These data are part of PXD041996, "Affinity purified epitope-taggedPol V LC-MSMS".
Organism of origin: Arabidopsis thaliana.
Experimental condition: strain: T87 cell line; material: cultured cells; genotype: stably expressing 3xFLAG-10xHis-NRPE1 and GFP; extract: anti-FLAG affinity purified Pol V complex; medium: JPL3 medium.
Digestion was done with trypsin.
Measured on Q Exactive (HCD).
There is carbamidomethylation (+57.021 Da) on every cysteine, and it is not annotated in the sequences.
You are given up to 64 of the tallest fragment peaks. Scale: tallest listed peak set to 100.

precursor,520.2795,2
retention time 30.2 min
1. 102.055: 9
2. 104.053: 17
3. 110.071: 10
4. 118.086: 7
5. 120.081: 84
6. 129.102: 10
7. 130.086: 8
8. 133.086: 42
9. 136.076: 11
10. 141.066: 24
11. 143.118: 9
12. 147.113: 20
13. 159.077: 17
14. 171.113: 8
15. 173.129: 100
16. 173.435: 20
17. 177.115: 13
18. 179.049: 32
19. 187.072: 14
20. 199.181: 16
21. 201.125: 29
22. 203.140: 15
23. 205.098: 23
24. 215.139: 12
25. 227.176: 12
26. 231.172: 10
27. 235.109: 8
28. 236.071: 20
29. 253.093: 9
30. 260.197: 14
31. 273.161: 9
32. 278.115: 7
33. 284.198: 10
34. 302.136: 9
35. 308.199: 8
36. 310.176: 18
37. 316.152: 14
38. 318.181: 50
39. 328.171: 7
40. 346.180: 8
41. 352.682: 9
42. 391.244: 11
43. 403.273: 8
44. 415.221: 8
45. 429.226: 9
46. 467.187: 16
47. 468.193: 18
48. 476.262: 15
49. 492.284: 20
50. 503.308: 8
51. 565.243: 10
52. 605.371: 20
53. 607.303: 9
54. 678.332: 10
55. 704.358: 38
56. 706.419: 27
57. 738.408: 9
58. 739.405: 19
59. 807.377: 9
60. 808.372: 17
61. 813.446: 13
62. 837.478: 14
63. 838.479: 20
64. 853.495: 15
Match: ADFTLTMLK, probability 99%
Modifications: none; Elemental formula: C47H78N10O14S; Calculated monoisotopic mass: 1038.5420 Da; Precursor error: +2.4 ppm; Explained intensity: 26%; Bond coverage: 7 of 8; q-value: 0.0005; Neutral mass: 1038.544 Da; Cleavage: one end was not made by the enzyme; Stretches of unproven order: A1-D2
Annotated peaks:
* 104.05 = immonium M
* 120.08 = immonium F
* 129.10 = y1-H2O
* 130.09 = y1-NH3
* 147.11 = y1
* 159.08 = a2
* 187.07 = b2
* 260.20 = y2
* 328.17 = int(LTM-H2O)
* 346.18 = int(LTM)
* 391.24 = y3
* 492.28 = y4
* 605.37 = y5
* 706.42 = y6
* 853.50 = y7